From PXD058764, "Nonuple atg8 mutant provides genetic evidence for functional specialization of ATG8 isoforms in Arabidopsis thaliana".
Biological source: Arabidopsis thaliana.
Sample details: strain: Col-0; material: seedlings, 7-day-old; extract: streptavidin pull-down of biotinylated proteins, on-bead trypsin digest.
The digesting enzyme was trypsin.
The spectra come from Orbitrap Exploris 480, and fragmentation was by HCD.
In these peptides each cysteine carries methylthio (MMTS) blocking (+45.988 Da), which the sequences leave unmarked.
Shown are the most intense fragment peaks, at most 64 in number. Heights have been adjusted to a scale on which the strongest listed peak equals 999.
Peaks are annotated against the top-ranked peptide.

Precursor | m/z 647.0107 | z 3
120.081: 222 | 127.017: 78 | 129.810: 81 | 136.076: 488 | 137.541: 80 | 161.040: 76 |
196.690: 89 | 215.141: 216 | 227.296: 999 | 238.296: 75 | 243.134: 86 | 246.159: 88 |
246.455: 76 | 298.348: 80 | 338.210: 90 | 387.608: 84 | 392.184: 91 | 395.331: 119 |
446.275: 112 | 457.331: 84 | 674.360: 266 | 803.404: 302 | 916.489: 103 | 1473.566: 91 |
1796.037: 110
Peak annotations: 246.159 y2; 446.275 y4; 674.360 y6; 803.404 y7; 916.489 y8; 243.134 b2; 338.210 b3-H2O; 215.141 a2; 392.184 int. VYE; 136.076 imm Y
Potential peptides:
* ELLLVYEYLENNSLAR (high)
Modifications: none | Calculated mass: 1938.0098 Da | Intensity explained: 44% | Bonds covered: 6 of 15 | Precursor neutral mass: 1938.010 Da